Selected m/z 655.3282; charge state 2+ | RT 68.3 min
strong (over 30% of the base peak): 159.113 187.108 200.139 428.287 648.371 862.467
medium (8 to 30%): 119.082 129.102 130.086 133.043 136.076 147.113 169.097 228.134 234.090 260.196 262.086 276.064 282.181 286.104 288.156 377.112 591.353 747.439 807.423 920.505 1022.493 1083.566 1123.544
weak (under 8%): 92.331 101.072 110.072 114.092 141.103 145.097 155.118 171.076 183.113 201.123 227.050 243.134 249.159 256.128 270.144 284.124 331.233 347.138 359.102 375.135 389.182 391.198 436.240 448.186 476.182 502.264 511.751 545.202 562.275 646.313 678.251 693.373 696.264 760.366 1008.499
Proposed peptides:
1. SVTC[Carbamidomethyl]DVGYPALK | 0.99
Share of listed intensity explained: 76% | Backbone bonds with an ion: 10 of 11 | Protein's organism: Mus musculus | Precursor neutral mass: 1308.642 Da | Order taken from the database: S1-V2
Ion assignments: [(129.102, "y1-H2O"), (130.086, "y1-NH3"), (133.043, "imm. C(cam)"), (136.076, "imm. Y"), (147.113, "y1"), (159.113, "a2"), (169.097, "b2-H2O"), (183.113, "int(VT-H2O)"), (187.108, "b2"), (201.123, "int(VT)"), (234.090, "int(TC[Carbamidomethyl]-CO)"), (260.196, "y2"), (262.086, "int(TC[Carbamidomethyl])"), (270.144, "b3-H2O"), (276.064, "int(C[Carbamidomethyl]D)"), (282.181, "int(PAL)"), (288.156, "b3"), (331.233, "y3"), (359.102, "int(TC[Carbamidomethyl]D-H2O)"), (375.135, "int(C[Carbamidomethyl]DV)"), (377.112, "int(TC[Carbamidomethyl]D)"), (389.182, "int(GYPA)"), (428.287, "y4"), (448.186, "b4"), (476.182, "int(VTC[Carbamidomethyl]D)"), (511.751, "y9²⁺"), (545.202, "b5-H2O"), (562.275, "y10²⁺"), (591.353, "y5"), (648.371, "y6"), (747.439, "y7"), (862.467, "y8"), (1022.493, "y9"), (1123.544, "y10")]

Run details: Sampled organism(s): Mus musculus. Lysis in 100 mM sodium carbonate; 20,000 g pellet as membrane fraction solubilised in RIPA; FASP digestion with trypsin/LysC; nano-LC C18 EASY-Spray column on Q Exactive, label-free (LFQ). Sample details: strain: 4T1; tumor type: breast cancer; extract: membrane-enriched fraction. Proteolytic enzyme: trypsin. Fragment spectra were generated by HCD and measured on Q Exactive.